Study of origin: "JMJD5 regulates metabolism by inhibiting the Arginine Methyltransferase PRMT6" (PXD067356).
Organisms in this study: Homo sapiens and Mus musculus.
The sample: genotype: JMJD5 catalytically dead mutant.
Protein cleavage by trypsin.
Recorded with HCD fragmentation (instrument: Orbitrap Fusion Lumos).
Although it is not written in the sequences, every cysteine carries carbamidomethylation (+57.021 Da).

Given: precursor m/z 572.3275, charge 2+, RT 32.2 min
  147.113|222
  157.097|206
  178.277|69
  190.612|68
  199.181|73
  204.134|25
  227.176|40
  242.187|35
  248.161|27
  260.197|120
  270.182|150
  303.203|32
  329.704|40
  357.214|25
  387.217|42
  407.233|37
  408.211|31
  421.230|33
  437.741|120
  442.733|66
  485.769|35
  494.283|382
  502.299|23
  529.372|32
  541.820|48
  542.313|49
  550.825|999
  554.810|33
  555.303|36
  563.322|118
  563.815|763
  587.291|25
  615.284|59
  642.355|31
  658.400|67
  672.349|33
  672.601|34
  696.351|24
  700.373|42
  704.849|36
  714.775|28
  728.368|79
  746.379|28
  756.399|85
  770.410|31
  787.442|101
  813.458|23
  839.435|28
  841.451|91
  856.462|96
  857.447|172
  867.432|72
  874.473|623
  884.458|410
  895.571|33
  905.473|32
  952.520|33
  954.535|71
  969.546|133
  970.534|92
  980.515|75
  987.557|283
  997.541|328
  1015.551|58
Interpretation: [+43.0058]-LLSERNQLK (confidence 0.85)
PTMs: carbamylation on the N-terminus; Calculated monoisotopic mass: 1142.6408 Da; Error: -0.3 ppm; Cleavages seen: 8 of 8; Source protein: Transcription regulator protein BACH2 (BACH2, Q9BYV9); Residues the ladder does not order: none
Fragment assignments: 563.815 is prec-NH3²⁺, 874.473 is y7, 884.458 is b7, 494.283 is y8²⁺, 997.541 is b8, 987.557 is y8, 147.113 is y1, 157.097 is b1, 857.447 is y7-NH3, 270.182 is b2, 969.546 is y8-H2O, 260.197 is y2, 437.741 is y7²⁺, 563.322 is prec-H2O²⁺, 787.442 is y6, 856.462 is y7-H2O, 970.534 is y8-NH3, 756.399 is b6, 980.515 is b8-NH3, 867.432 is b7-NH3, 658.400 is y5, 442.733 is b7²⁺, 329.704 is y5²⁺, 485.769 is y8-NH3²⁺, 242.187 is a2, 770.410 is y6-NH3, 642.355 is b5, 357.214 is b3, 502.299 is y4